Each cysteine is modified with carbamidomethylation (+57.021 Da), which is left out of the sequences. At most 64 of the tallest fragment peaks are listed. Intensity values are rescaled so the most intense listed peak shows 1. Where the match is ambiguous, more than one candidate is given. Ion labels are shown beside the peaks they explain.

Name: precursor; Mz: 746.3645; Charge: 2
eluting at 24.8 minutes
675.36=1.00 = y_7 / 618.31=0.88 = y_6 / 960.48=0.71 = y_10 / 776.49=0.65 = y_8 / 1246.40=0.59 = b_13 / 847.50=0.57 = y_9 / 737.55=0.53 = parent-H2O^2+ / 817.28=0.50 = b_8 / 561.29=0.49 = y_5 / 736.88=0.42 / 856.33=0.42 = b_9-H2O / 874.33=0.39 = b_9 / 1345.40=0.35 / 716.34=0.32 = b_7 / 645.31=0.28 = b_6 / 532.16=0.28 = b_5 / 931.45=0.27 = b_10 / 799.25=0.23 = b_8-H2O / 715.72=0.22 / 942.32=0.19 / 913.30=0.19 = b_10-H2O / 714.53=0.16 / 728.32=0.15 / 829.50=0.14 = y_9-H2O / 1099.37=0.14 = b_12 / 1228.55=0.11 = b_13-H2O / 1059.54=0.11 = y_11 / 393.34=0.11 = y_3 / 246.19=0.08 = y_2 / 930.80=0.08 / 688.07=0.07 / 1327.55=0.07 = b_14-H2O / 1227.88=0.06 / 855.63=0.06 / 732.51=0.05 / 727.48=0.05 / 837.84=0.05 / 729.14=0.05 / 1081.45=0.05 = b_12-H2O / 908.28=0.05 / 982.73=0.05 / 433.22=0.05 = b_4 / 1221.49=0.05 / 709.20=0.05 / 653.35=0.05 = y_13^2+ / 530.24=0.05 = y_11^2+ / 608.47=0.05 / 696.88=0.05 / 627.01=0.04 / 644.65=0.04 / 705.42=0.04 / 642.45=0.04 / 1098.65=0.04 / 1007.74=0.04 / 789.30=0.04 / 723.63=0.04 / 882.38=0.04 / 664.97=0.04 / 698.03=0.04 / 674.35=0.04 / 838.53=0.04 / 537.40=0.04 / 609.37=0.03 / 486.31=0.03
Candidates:
  DADMVLATGGPAM[+15.9949]VK, very high, 99%
Elemental formula: C62H106N16O22S2
Matched intensity: 76%
Species: Anaerotignum neopropionicum
Precursor neutral mass: 1490.714 Da
Order not shown by the fragments: D1-A2, D3-M4, P11-A12, V14-K15

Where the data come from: Organisms in this study: Acetobacterium wieringae and Anaerotignum neopropionicum DSM 3847. Cell pellets lysed in SDS buffer with sonication; 60 µg protein run shortly on SDS-PAGE, lane cut into four slices, reduced, alkylated, in-gel trypsin digested, C18 cleanup; nanoLC C18 reversed phase, LTQ-Orbitrap XL positive mode, data-dependent CID MS/MS, label-free quantitation. The digesting enzyme was trypsin. Tandem mass spectra were obtained by CID. Fragments were measured at unit resolution, so match them within 0.5 m/z.